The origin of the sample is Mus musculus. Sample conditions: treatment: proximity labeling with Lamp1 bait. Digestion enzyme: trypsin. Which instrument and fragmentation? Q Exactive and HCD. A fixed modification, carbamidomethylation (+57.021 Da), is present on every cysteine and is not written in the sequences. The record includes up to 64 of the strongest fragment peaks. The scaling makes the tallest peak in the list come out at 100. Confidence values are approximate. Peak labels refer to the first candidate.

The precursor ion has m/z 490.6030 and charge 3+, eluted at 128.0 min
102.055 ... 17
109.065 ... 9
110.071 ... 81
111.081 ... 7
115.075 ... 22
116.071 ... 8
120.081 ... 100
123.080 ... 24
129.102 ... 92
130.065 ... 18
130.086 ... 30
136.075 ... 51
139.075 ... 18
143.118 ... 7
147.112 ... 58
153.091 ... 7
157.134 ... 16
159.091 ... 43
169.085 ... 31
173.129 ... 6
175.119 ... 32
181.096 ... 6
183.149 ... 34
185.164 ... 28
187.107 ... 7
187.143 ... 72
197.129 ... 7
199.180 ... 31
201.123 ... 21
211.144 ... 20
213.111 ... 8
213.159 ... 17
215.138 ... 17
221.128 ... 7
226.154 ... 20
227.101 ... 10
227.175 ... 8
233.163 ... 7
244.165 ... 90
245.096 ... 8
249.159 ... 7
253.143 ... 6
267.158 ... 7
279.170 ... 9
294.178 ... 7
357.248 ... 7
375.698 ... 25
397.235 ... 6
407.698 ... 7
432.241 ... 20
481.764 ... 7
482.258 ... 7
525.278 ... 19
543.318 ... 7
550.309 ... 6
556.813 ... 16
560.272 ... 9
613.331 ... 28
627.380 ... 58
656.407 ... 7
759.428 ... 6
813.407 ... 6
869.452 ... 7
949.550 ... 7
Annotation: y1 +K = 147.112 | y2 +P = 244.165 | y3 +L = 357.248 | y4 +W = 543.318 | y5 +L = 656.407 | y6²⁺ +H = 397.235 | y8 +GV = 949.550 | y9²⁺ +Y = 556.813 | b2 +M[+15.9949]P = 245.096 | b7²⁺ = 407.698 | y1-H2O = 129.102 | y1-NH3 = 130.086 | y2-H2O = 226.154 | b2-CH4SO = 181.096 | b3-CH4SO = 294.178 | b6-CH4SO = 613.331 | internal HLWL = 550.309 | imm(H) = 110.071 | imm(Y) = 136.075 | imm(W) = 159.091
First choice: M[+15.9949]PLYGVHLWLPK
Match probability: 99%
Modified residues: oxidation on M1
Chemical formula: C72H108N16O15S
Monoisotopic mass: 1468.7901 Da
Intensity explained: 42%
Backbone bonds with an ion: 9 of 11
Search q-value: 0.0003
Stretches of unproven order: M1-P2, G5-V6